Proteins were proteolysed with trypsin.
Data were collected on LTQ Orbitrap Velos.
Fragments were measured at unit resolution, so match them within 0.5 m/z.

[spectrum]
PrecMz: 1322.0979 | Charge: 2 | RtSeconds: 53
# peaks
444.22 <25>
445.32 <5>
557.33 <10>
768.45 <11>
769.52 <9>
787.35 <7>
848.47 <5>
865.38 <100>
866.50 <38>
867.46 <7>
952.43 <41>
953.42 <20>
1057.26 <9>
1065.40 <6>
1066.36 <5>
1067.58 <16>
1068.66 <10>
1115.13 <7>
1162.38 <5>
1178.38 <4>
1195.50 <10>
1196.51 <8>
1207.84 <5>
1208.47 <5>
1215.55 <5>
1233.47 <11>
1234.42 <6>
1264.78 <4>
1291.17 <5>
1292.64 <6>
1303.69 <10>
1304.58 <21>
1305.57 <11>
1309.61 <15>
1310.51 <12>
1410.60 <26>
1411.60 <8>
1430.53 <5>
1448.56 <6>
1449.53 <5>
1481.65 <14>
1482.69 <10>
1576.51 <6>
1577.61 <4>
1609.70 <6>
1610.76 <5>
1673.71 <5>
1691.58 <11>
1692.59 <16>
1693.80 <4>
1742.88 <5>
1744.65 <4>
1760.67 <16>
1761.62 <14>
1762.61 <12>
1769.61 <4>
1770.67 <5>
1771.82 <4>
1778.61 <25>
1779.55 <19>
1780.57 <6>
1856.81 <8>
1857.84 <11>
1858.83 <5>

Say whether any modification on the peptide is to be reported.
Yes, record carbamidomethylation on C10.

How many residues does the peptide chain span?
Residue count: 25.

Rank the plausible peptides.
DLGEVSGESC(cam)QATNQDSPPNIPTAR (confidence 0.99)

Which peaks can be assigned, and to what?
444.22 is y4 | 557.33 is y5 | 768.45 is y7 | 865.38 is y8 | 952.43 is y9 | 1067.58 is y10 | 1195.50 is y11 | 1309.61 is y12 | 1410.60 is y13 | 1481.65 is y14 | 1609.70 is y15 | 1769.61 is y16 | 1856.81 is y17 | 1065.40 is y20 2+ | 1115.13 is y21 2+ | 787.35 is b8 | 1162.38 is b11 | 1233.47 is b12 | 1448.56 is b14 | 1576.51 is b15 | 1691.58 is b16 | 1778.61 is b17 | 848.47 is y8-NH3 | 1292.64 is y12-NH3 | 1215.55 is b12-H2O | 1430.53 is b14-H2O | 1673.71 is b16-H2O | 1760.67 is b17-H2O | 445.32 is y4 isotope | 866.50 is y8 isotope | 953.42 is y9 isotope | 1068.66 is y10 isotope | 1196.51 is y11 isotope | 1234.42 is b12 isotope | 1310.51 is y12 isotope | 1411.60 is y13 isotope | 1449.53 is b14 isotope | 1482.69 is y14 isotope | 1577.61 is b15 isotope | 1610.76 is y15 isotope | 1770.67 is y16 isotope | 1779.55 is b17 isotope